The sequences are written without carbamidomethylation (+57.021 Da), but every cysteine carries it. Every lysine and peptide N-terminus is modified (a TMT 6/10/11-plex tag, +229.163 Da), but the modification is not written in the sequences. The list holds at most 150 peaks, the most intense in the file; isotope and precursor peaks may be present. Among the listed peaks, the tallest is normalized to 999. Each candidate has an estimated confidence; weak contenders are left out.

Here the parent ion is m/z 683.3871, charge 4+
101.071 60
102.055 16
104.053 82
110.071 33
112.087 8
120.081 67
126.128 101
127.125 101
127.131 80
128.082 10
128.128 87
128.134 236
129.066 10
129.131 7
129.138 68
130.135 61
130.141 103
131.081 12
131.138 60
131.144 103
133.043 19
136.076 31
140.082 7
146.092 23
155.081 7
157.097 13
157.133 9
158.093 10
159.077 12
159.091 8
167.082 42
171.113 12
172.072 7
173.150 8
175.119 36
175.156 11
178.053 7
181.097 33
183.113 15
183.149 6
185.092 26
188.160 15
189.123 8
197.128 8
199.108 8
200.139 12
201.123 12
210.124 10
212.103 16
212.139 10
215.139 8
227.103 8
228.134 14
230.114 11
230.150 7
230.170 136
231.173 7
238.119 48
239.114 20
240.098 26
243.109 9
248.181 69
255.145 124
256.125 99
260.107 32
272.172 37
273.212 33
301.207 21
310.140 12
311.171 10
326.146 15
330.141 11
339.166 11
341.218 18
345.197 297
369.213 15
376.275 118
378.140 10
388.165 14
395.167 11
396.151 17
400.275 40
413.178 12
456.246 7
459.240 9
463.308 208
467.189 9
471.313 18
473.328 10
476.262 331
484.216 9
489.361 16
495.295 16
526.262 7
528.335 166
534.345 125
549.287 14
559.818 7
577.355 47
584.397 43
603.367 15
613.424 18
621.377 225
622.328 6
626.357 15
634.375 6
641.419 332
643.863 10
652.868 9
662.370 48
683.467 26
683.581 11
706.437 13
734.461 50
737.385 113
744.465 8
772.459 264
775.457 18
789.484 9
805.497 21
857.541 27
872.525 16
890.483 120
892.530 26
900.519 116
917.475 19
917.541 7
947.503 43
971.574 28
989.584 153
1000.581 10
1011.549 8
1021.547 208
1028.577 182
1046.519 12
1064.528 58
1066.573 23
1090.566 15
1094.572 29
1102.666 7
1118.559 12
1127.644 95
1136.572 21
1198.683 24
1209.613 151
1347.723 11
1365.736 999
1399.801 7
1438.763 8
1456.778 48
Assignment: AVQLMQQVASNGATLPSALSASK (very strong, 99%)
Modifications: only the fixed ones
Calculated mass: 2729.5151 Da
Precursor mass error: +1.5 ppm
Explained intensity: 48%
Order not fixed by the main ion series: S10-G12, A13-T14
Explained peaks: y1 = 376.275 | y2 = 463.308 | y3 = 534.345 | y4 = 621.377 | y5 = 734.461 | y6 = 805.497 | y7 = 892.530 | y8 = 989.584 | y8 2+ = 495.295 | y9 = 1102.666 | b1 = 301.207 | b2 = 400.275 | b3 = 528.335 | b4 = 641.419 | b5 = 772.459 | b6 = 900.519 | b7 = 1028.577 | b8 = 1127.644 | b9 = 1198.683 | b12 = 1456.778 | y4-H2O = 603.367 | y8-H2O = 971.574 | b7-NH3 = 1011.549 | b12-H2O = 1438.763 | a1 = 273.212 | a4 = 613.424 | a5 = 744.465 | a6 = 872.525 | a7 = 1000.581 | int(GAT-H2O) = 212.103 | int(GAT) = 230.114 | int(NGA) = 243.109 | int(ASNG) = 330.141 | int(VQL) = 341.218 | int(LPSA) = 369.213 | int(MQQ) = 388.165 | int(PSALS) = 456.246 | immonium Q = 101.071 | immonium M = 104.053 | tag ion = 230.170 | reporter = 126.128 | reporter = 127.125 | reporter = 127.131 | reporter = 128.128 | reporter = 128.134 | reporter = 129.131 | reporter = 129.138 | reporter = 130.135 | reporter = 130.141 | reporter = 131.138 | reporter = 131.144 | tag ion iso1 = 231.173

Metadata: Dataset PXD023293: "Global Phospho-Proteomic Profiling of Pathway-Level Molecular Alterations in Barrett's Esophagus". In terms of species, the sample is from Homo sapiens. Experimental condition: material: esophageal biopsy; multiplexed: Barrett's esophagus, paired adjacent normal and non-Barrett's control biopsies. Cleavage enzyme: trypsin. The instrument in this experiment was Q Exactive HF-X. Fragments with a clear isotope pattern were recalculated as singly charged ions.